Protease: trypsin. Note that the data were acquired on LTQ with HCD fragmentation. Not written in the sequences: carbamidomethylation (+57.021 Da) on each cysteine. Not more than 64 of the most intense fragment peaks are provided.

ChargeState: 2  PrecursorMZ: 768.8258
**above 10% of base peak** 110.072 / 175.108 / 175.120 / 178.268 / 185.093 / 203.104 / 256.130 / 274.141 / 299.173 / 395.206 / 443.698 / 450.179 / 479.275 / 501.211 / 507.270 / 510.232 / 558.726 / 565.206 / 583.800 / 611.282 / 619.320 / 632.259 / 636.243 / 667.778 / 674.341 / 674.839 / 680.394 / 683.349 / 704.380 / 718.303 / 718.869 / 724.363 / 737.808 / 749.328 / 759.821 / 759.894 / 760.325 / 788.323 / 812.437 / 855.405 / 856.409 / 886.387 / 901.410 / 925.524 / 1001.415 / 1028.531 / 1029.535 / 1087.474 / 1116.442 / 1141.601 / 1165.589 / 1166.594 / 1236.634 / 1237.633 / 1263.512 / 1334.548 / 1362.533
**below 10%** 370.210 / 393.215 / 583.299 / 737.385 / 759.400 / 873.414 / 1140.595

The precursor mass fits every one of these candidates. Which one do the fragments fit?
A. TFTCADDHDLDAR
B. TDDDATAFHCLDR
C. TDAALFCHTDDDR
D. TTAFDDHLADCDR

Answer D: TTAFDDHLADCDR. The matched b and y ions number 3 for A, 4 for B, 4 for C and 22 for D.

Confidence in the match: 99%
Assigned peaks:
ion	m/z
y1	175.120
y3	450.179
y4	565.206
y5	636.243
y6	749.328
y7	886.387
y7^2	443.698
y8	1001.415
y8^2	501.211
y9	1116.442
y9^2	558.726
y10	1263.512
y10^2	632.259
y11	1334.548
y11^2	667.778
y12^2	718.303
b2	203.104
b3	274.141
b7	788.323
b8	901.410
b10	1087.474
b12	1362.533
b2-H2O	185.093
b3-H2O	256.130
a2	175.108
a7	760.325
a8	873.414
precursor-H2O^2	759.821
imm H	110.072